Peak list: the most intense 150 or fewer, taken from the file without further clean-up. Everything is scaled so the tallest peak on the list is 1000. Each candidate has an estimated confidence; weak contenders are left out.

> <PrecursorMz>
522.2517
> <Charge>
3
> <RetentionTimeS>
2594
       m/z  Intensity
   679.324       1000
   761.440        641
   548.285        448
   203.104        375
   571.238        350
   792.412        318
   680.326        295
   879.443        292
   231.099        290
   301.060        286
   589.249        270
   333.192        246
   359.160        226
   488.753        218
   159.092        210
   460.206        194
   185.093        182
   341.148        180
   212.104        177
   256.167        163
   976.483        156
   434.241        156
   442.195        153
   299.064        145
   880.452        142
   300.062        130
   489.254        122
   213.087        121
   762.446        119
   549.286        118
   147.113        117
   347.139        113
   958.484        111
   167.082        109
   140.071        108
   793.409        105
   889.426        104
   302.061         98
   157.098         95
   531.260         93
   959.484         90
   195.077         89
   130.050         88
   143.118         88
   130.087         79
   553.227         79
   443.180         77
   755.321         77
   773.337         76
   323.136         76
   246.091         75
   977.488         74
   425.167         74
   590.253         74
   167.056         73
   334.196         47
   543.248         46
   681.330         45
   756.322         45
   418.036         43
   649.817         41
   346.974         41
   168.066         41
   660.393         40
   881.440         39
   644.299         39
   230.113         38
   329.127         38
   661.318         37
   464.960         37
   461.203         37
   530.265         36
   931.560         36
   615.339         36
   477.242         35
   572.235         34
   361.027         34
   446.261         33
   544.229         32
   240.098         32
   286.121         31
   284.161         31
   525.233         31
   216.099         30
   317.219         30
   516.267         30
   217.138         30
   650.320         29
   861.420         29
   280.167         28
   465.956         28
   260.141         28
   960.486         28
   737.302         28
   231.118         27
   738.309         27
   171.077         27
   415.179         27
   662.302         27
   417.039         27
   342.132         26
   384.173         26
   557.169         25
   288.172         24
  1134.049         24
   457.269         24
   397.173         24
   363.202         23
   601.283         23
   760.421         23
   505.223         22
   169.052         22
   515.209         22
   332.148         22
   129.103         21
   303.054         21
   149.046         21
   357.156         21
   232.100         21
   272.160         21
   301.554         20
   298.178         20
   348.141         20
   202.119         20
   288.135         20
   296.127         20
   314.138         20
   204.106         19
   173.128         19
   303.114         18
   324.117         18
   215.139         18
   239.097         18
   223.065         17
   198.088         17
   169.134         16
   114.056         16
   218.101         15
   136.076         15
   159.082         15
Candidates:
  TEQTEPSIMNTWK, probability 99%
Mods: none
Chemical formula: C67H105N17O24S
Theoretical neutral mass: 1563.7239 Da
Explained intensity: 67%
Taxon: Homo sapiens
Residues the ladder does not order: T1-E2
Fragment annotation: y(1)-H2O (129.103); y(1)-NH3 (130.087); y(1) (147.113); int(PS-CO) (157.098); immonium W (159.092); int(PS-H2O) (167.082); int(PS) (185.093); int(NT-H2O) (198.088); int(QT-CO) (202.119); a(2) (203.104); a(2) 13C (204.106); int(QT-H2O) (212.104); b(2)-H2O (213.087); int(NT) (216.099); int(QT) (230.113); b(2) (231.099); b(2) 13C (232.100); int(MN) (246.091); int(TW-CO) (260.141); int(PSI-H2O) (280.167); int(TW) (288.135); int(EPS-H2O) (296.127); int(PSI) (298.178); int(EPS) (314.138); int(MNT-H2O) (329.127); y(2) (333.192); y(2) 13C (334.196); b(3)-H2O (341.148); b(3)-NH3 (342.132); int(MNT) (347.139); int(MNT) 13C (348.141); b(3) (359.160); y(3) (434.241); b(4)-H2O (442.195); b(4)-NH3 (443.180); b(4) (460.206); y(8)(2+) (488.753); y(8)(2+) 13C (489.254); y(4)-NH3 (531.260); y(4) (548.285); y(4) 13C (549.286); b(5)-H2O (571.238); b(5) (589.249); b(5) 13C (590.253); y(5)-H2O (661.318); y(5)-NH3 (662.302); y(5) (679.324); y(5) 13C (680.326); y(5) 13C2 (681.330); b(7)-H2O (755.321); b(7)-H2O 13C (756.322); b(7) (773.337); y(6) (792.412); y(6) 13C (793.409); y(7)-H2O (861.420); y(7) (879.443); y(7) 13C (880.452); y(8)-H2O (958.484); y(8)-H2O 13C (959.484); y(8)-H2O 13C2 (960.486); y(8) (976.483); y(8) 13C (977.488)

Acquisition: Origin (species): Homo sapiens. Proteins were digested with trypsin. The data were collected using HCD fragmentation.